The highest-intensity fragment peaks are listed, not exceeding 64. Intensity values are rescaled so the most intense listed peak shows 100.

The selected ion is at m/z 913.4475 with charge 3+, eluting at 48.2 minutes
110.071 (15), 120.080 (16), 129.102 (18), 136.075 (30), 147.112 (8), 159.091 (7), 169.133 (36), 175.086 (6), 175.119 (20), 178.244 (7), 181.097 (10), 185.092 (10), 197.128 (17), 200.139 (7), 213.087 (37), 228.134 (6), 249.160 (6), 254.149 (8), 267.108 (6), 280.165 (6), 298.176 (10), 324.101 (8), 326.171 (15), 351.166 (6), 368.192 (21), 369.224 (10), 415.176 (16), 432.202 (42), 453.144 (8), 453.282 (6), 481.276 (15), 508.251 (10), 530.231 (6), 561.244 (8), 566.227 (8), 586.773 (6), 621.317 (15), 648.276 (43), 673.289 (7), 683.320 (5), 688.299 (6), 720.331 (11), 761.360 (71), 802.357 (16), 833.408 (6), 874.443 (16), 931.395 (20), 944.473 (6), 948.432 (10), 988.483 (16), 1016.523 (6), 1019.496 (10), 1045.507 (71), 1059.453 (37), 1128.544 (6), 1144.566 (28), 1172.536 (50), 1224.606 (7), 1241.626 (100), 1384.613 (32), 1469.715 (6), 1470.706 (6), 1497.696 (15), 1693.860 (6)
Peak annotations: y1 175.119 | y3 432.202 | y4 561.244 | y5 648.276 | y6 761.360 | y7 874.443 | y8 988.483 | y9 1045.507 | y10 1144.566 | y11 1241.626 | y11^2+ 621.317 | b2 324.101 | b3 453.144 | b4 566.227 | b6 802.357 | b7 931.395 | b8 1059.453 | b8^2+ 530.231 | b9 1172.536 | b9^2+ 586.773 | b11 1384.613 | b12 1497.696 | y3-NH3 415.176 | y11-NH3 1224.606 | a12 1469.715 | internal-PV-CO 169.133 | internal-PD-CO 185.092 | internal-PV 197.128 | internal-NI-CO 200.139 | internal-PD 213.087 | internal-NI 228.134 | internal-PVG 254.149 | internal-HE 267.108 | internal-LPD 326.171 | internal-PVGN 368.192 | internal-PVGNI 481.276 | internal-HEQL 508.251 | imm. H 110.071 | imm. Y 136.075 | a12 iso1 1470.706
Suggested sequence: YC[+57.0215]ELVHEQLPDIPVGNILSEPC[+57.0215]R - near certain
PTMs: carbamidomethylation on C2 and carbamidomethylation on C22
Monoisotopic mass: 2737.3204 Da
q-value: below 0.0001
Observed mass: 2737.321 Da

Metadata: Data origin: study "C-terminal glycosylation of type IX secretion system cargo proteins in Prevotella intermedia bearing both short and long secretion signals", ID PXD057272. The analysed material came from Prevotella intermedia ATCC 25611 = DSM 20706. Recorded for this sample: strain: ATCC 25611; medium: brain-heart infusion and tryptic soy broth with hemin, vitamin K and cysteine; time: 24 h growth. The protease used was trypsin. Spectra were acquired on Orbitrap Fusion Lumos.